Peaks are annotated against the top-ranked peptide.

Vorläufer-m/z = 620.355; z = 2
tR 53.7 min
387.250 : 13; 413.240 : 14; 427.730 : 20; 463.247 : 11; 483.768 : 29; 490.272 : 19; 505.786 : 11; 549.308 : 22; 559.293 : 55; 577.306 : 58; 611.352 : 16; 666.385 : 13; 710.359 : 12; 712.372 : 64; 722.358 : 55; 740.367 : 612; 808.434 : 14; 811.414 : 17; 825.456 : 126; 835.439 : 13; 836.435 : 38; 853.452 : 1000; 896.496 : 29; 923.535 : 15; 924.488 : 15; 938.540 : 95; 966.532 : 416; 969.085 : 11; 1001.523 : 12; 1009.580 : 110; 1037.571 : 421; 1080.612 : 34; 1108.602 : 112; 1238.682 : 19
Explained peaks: y(4)+ at 387.250, b(4)+ at 490.272, b(5)+ at 577.306, b(6)+ at 740.367, b(7)+ at 853.452, b(8)+ at 966.532, b(8)++ at 483.768, b(9)+ at 1037.571, b(10)+ at 1108.602, b(5)-H2O+ at 559.293, b(6)-H2O+ at 722.358, b(7)-H2O+ at 835.439, b(7)-NH3+ at 836.435, a(5)+ at 549.308, a(6)+ at 712.372, a(7)+ at 825.456, a(8)+ at 938.540, a(9)+ at 1009.580, a(10)+ at 1080.612, parent-H2O++ at 611.352
Plausible peptides:
#1 RYVASYLLAAL	almost certain, 99%
Elemental formula: C59H94N14O15
Theoretical neutral mass: 1238.7023 Da
Matched intensity: 94%
Bonds covered: 7 of 10
Precursor neutral mass: 1238.695 Da

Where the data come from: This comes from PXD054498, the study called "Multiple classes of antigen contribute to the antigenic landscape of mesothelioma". Sample: Homo sapiens. Conditions of this sample: material: pleural effusion cells; clinical group: epithelioid malignant pleural mesothelioma; extract: HLA class I peptides (W6/32 immunoprecipitation). Protease digestion: not performed. The peptides were measured on Bruker Daltonics timsTOF series.